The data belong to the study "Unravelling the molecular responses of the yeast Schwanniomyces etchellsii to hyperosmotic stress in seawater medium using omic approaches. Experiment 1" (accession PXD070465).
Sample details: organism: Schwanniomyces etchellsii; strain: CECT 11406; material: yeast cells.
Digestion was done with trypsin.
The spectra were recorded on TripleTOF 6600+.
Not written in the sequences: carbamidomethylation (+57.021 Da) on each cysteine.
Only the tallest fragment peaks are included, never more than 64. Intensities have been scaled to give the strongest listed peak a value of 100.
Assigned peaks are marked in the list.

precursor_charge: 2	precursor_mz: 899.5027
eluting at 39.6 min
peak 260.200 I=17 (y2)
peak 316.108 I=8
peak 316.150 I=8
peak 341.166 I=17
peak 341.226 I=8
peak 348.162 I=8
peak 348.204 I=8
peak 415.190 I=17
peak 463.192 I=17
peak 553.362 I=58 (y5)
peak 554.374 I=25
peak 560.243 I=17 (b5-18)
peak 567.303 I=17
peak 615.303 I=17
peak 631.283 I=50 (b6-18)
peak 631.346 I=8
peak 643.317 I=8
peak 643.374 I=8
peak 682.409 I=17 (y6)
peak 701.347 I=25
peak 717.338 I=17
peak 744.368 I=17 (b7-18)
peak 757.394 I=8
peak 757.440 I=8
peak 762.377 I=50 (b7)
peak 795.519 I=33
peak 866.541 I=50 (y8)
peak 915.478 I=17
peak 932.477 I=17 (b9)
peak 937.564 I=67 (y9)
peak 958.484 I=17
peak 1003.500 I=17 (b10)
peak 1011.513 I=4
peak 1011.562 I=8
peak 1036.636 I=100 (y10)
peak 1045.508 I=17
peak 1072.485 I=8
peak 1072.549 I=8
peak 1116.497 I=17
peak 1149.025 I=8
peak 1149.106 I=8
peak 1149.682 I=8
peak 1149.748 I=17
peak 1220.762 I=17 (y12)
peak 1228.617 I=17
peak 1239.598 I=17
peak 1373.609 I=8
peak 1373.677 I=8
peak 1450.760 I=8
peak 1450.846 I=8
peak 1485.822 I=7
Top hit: SVFDEAIVAALEPPVIK - very high, 99%
Formula: C84H136N18O25
Monoisotopic mass: 1796.9924 Da
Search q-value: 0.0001
Precursor neutral mass: 1796.991 Da
Order taken from the database: S1-E5, A6-I7, P13-V15, I16-K17